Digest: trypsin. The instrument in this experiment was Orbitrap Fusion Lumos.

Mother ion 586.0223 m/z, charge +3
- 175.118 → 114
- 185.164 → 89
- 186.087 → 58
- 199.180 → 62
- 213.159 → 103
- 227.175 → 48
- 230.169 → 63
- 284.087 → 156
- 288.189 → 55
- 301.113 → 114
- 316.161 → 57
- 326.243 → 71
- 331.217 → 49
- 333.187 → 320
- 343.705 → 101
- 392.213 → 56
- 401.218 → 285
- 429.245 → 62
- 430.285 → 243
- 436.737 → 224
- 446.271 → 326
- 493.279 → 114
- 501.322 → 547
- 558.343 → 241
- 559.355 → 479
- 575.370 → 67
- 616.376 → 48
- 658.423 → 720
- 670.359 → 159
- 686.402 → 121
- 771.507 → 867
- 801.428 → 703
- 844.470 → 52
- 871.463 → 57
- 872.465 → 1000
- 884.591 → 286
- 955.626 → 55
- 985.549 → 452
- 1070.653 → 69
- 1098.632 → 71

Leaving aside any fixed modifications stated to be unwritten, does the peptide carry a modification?
Yes, modified as follows: a TMT 6/10/11-plex tag on the N-terminus.

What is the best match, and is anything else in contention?
#1 [TMT6plex]-TVAGQDAIIVLLGTR: 99%

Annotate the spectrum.
872.465,b7
771.507,y7
658.423,y6
801.428,b6
501.322,b3
559.355,y5
985.549,b8
446.271,y4
333.187,y3
884.591,y8
430.285,b2
558.343,b4
686.402,b5
175.118,y1
301.113,internal-GQD
213.159,internal-IV
185.164,internal-IV-CO
1098.632,b9
326.243,internal-IIV
1070.653,y10
230.169,intact tag
429.245,y4-NH3
199.180,internal-II-CO
186.087,internal-GQ
316.161,y3-NH3
955.626,y9
844.470,a7
331.217,b1
227.175,internal-II

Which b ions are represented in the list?
b1, b2, b3, b4, b5, b6, b7, b8 and b9.

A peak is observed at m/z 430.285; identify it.
The signal at m/z 430.285 is annotated b2: the first 2 residues (TV), charge 1+.